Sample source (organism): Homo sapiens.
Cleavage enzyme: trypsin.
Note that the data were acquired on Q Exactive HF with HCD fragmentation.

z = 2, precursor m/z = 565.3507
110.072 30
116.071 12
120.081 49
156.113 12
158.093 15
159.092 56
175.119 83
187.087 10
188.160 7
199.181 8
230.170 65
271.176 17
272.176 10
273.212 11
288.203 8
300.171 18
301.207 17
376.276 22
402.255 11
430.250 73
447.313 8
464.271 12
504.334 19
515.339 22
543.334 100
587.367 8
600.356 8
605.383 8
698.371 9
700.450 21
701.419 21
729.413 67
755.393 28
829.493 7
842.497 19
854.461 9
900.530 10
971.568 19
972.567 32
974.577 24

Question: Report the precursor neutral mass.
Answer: With 1.00728 as the proton mass, (m/z − 1.00728) × 2 = 1128.687 Da.

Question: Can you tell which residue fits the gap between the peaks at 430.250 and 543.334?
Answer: Delta = 113.084; match: leucine or isoleucine (L/I) (residue mass 113.084).

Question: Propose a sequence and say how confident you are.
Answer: [+229.1629]-AEIWLIR (prob. 99%)

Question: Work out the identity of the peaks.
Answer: 158.093 (y1-NH3), 159.092 (imm. W), 175.119 (y1), 230.170 (whole tag), 271.176 (y2-NH3), 272.176 (internal IW-CO), 273.212 (a1), 288.203 (y2), 300.171 (internal IW), 301.207 (b1), 402.255 (a2), 430.250 (b2), 515.339 (a3), 543.334 (b3), 587.367 (y4), 700.450 (y5), 701.419 (a4), 729.413 (b4), 829.493 (y6), 842.497 (b5)

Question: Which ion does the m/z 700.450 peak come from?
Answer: m/z: 700.450 | Ion: y5 | Description: the last 5 residues (IWLIR), charge 1+

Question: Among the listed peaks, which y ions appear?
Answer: y1, y2, y4, y5 and y6.

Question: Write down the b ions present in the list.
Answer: b1, b2, b3, b4 and b5.